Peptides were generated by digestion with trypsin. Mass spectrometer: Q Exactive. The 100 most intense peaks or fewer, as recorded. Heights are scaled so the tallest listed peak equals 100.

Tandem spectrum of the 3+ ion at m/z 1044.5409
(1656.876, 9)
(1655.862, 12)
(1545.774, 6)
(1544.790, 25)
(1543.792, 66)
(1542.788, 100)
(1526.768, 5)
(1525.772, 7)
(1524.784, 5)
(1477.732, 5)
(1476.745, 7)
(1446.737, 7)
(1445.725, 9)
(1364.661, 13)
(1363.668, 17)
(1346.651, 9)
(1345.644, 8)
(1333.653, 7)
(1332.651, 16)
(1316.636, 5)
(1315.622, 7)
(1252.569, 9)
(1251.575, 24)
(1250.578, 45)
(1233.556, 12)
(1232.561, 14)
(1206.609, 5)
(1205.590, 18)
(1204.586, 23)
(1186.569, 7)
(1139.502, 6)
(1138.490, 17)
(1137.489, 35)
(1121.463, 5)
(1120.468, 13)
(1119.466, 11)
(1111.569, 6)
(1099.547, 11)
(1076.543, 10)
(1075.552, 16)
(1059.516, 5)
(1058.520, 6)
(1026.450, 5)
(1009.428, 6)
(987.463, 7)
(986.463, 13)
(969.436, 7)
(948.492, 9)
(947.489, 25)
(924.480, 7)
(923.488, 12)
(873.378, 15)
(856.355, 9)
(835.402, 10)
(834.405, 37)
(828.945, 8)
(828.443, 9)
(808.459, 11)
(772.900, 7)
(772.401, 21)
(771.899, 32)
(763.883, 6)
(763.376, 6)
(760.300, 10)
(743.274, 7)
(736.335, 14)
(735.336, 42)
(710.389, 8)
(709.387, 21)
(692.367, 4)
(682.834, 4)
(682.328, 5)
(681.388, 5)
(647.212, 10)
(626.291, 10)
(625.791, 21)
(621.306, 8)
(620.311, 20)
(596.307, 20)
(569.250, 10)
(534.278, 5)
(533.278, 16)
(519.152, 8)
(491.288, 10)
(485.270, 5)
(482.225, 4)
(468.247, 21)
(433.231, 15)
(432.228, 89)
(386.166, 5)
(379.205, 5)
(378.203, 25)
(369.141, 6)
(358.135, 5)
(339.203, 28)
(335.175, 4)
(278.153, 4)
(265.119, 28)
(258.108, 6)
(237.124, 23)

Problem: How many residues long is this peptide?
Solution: Residue count: 27.

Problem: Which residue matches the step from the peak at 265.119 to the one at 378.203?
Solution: The separation is 113.084, consistent with leucine or isoleucine (L/I) at residue mass 113.084.

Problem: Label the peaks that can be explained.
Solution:
ion	m/z
y2 +MK	278.153
y3 +G	335.175
y4 +P	432.228
y5 +T	533.278
y6 +S	620.311
y7 +D	735.336
y8 +V	834.405
y9 +L	947.489
y10 +Q	1075.552
y11 +E	1204.586
y12 +Q	1332.651
y13 +L	1445.725
y14 +P	1542.788
y14++	771.899
y15 +L	1655.862
y15++	828.443
b2 +TY	265.119
b3 +I	378.203
b4 +I	491.288
b8	1009.428
b9 +Q	1137.489
b10 +L	1250.578
b11 +L	1363.668
b12 +L	1476.745
y10-NH3	1058.520
y11-H2O	1186.569
y12-NH3	1315.622
y14-H2O	1524.784
y14-NH3	1525.772
y14-NH3++	763.376
b9-H2O	1119.466
b9-NH3	1120.468
b10-H2O	1232.561
b11-H2O	1345.644
a2	237.124
QE internal	258.108
PLQ internal	339.203
NDQ internal	358.135
QEQ internal	386.166
PLQE internal	468.247
C(+57.02)END internal	519.152
PLQEQ internal	596.307
PLQEQL internal	709.387
b3 M+1	379.205
y4 M+1	433.231
y5 M+1	534.278
PLQEQL internal M+1	710.389
y7 M+1	736.335
y14-NH3++ M+1	763.883
y14++ M+1	772.401
y14++ M+2	772.900
y15++ M+1	828.945
y8 M+1	835.402
y9 M+1	948.492
y10-NH3 M+1	1059.516
b9-NH3 M+1	1121.463
b9 M+1	1138.490
b9 M+2	1139.502
y11 M+1	1205.590
b10-H2O M+1	1233.556
b10 M+1	1251.575
b10 M+2	1252.569
y12-NH3 M+1	1316.636
y12 M+1	1333.653
b11-H2O M+1	1346.651
b11 M+1	1364.661
y13 M+1	1446.737
y14-NH3 M+1	1526.768
y14 M+1	1543.792
y14 M+2	1544.790
y15 M+1	1656.876

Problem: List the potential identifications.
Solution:
- TYIIC(+57.02)ENDQLLLLPLQEQLVDSTPGMK (confidence 0.99)

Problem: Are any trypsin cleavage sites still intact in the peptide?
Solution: Count: 0.

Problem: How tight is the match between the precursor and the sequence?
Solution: Calculation gives m/z 1044.5383, hence an error of +2.5 ppm.

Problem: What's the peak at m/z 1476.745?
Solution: m/z 1476.745 represents b12, namely the first 12 residues (TYIICENDQLLL), charge 1+.

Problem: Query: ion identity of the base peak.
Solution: m/z 1542.788 = y14; the last 14 residues (PLQEQLVDSTPGMK), charge 1+.